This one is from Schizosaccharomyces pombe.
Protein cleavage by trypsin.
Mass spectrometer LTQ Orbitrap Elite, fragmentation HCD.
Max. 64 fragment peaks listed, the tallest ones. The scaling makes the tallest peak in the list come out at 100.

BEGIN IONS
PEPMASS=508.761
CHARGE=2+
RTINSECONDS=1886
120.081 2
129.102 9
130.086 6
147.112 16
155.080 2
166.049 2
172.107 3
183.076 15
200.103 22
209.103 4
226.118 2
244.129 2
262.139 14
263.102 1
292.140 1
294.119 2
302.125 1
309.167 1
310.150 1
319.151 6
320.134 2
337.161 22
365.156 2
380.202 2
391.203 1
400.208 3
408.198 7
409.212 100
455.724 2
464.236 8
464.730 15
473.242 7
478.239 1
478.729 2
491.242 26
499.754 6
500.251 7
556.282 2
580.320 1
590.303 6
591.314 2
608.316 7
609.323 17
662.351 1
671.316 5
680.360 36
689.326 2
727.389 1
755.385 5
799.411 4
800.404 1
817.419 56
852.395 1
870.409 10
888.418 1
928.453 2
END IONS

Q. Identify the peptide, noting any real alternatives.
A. AQHATVFDK
Probability: 99%
Also possible: n/a

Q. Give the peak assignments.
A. imm(F) = 120.081, y1-H2O = 129.102, y1-NH3 = 130.086, y1 = 147.112, a2 = 172.107, b2-NH3 = 183.076, b2 = 200.103, internal-HA = 209.103, y2-H2O = 244.129, y2 = 262.139, internal-FD = 263.102, internal-HAT-H2O = 292.140, a3 = 309.167, internal-HAT = 310.150, b3-H2O = 319.151, b3-NH3 = 320.134, b3 = 337.161, a4 = 380.202, y7-H2O 2+ = 400.208, b4 = 408.198, y8-H2O 2+ = 464.236, y8-NH3 2+ = 464.730, y8 2+ = 473.242, precursor-H2O 2+ = 499.754, precursor-NH3 2+ = 500.251, a6 = 580.320, b6-H2O = 590.303, y5-H2O = 591.314, b6 = 608.316, y5 = 609.323, y6-H2O = 662.351, y6 = 680.360, a7 = 727.389, b7 = 755.385, y7-H2O = 799.411, y7 = 817.419, b8-H2O = 852.395, b8 = 870.409, y8-NH3 = 928.453

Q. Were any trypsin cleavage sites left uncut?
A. No, none.

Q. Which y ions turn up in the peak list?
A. y1, y2, y5, y6, y7 and y8.

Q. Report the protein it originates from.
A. Small ribosomal subunit protein eS25A (rps2502, P79009), residues 16 to 24 (other genes whose proteins hold it: 1).

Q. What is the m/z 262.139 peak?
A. m/z 262.139, ion y2, the last 2 residues (DK), charge 1+.